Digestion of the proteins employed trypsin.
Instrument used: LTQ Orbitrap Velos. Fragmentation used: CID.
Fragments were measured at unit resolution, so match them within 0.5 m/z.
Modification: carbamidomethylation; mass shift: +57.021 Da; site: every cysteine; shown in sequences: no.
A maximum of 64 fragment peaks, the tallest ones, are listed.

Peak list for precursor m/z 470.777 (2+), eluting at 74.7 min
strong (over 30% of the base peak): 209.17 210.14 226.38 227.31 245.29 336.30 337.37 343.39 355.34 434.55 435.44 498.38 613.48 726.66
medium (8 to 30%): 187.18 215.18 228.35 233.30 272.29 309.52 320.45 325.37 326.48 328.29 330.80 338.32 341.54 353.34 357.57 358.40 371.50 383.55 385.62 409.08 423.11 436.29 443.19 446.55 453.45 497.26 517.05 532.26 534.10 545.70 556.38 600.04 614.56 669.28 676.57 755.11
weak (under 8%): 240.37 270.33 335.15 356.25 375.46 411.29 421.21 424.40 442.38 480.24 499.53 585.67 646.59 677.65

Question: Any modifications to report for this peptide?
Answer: Nope.

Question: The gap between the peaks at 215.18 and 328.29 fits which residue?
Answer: Difference 113.11, in line with leucine or isoleucine (L/I) (residue mass 113.08).

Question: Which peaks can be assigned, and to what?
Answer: 272.29 = y2, 498.38 = y4, 613.48 = y5, 726.66 = y6, 215.18 = b2, 328.29 = b3, 556.38 = b5, 187.18 = a2, 499.53 = y4 isotope, 614.56 = y5 isotope

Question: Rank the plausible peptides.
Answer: DVLDLLPR
Reliability: 0.99

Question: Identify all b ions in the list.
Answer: b2, b3 and b5.

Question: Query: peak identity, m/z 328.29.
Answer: Identity of m/z 328.29: b3 - the first 3 residues (DVL), charge 1+.

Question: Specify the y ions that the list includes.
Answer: y2, y4, y5 and y6.